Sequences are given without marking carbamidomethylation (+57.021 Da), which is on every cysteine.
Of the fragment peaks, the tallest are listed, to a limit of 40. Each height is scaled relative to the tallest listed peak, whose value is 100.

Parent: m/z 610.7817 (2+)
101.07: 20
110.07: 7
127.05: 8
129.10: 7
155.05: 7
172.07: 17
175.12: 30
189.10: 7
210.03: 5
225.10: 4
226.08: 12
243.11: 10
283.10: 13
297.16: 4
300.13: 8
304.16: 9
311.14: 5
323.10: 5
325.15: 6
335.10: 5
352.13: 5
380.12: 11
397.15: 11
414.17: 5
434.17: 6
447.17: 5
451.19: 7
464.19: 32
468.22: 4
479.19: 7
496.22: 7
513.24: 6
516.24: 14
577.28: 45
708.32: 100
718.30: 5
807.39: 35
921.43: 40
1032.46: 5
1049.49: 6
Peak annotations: {"y5": 708.32, "y4": 577.28, "y7": 921.43, "y6": 807.39, "y3": 464.19, "y1": 175.12, "imm(Q)": 101.07, "b2": 172.07, "y8-H2O(2+)": 516.24, "b3-NH3": 283.10, "b4-NH3": 397.15, "int NQ": 243.11, "y2": 304.16, "b3": 300.13, "b2-NH3": 155.05, "b5-NH3": 496.22, "b5": 513.24, "y8": 1049.49, "y3-NH3": 447.17, "y8-NH3": 1032.46, "b4": 414.17}
Ranking:
* GNQNVMLCER 99%
PTMs: only the fixed ones
Calculated mass: 1219.5438 Da
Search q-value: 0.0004
Protein match: Phospho-2-dehydro-3-deoxyheptonate aldolase (aroF, A0A0S4KUY1)
Precursor neutral mass: 1219.549 Da
Residues whose order the peaks leave open: G1-N2

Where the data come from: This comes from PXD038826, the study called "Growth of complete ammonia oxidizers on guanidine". The sample analysed here came from Candidatus Nitrospira inopinata. For digestion, trypsin was used. Tandem mass spectra were obtained on Q Exactive HF by means of HCD fragmentation.